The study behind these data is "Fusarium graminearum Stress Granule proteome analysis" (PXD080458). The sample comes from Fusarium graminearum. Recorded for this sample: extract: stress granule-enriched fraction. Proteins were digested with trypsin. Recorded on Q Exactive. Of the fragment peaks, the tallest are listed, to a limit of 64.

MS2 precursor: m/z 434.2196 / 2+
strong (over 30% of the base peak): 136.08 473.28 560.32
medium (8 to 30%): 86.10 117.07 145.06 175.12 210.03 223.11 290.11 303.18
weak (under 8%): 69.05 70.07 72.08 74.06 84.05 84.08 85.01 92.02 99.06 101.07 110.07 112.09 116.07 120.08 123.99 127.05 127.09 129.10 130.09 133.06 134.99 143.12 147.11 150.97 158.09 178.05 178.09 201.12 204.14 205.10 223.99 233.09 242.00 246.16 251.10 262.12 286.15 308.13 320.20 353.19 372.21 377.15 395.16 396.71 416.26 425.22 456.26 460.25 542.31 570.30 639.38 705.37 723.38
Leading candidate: GSYSGIGAR
Chance of being right: 99%
Monoisotopic mass: 866.4246 Da; Mass error: +0.0 ppm; Matched intensity: 77%; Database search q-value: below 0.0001; Protein: Mitochondrial phosphate carrier protein (FUG_LOCUS55219, A0A4U9EVN5); Position in protein: 329-337; Species: Gibberella zeae; Neutral mass: 866.425 Da; Order not fixed by the main ion series: G1-S2
Marked peaks: 136.08 -> imm(Y), 560.32 -> y6, 473.28 -> y5, 303.18 -> y3, 223.11 -> SY-CO internal, 86.10 -> imm(L/I), 175.12 -> y1, 145.06 -> b2, 117.07 -> a2, 290.11 -> b3-H2O, 723.38 -> y7, 251.10 -> SY internal, 416.26 -> y4, 286.15 -> y3-NH3, 158.09 -> y1-NH3, 542.31 -> y6-H2O, 308.13 -> b3, 456.26 -> y5-NH3, 112.09 -> imm(R-NH3), 127.05 -> b2-H2O, 425.22 -> p-H2O 2+, 246.16 -> y2, 353.19 -> y7-H2O 2+, 377.15 -> b4-H2O, 396.71 -> y8-H2O 2+, 233.09 -> SY-H2O internal, 705.37 -> y7-H2O, 395.16 -> b4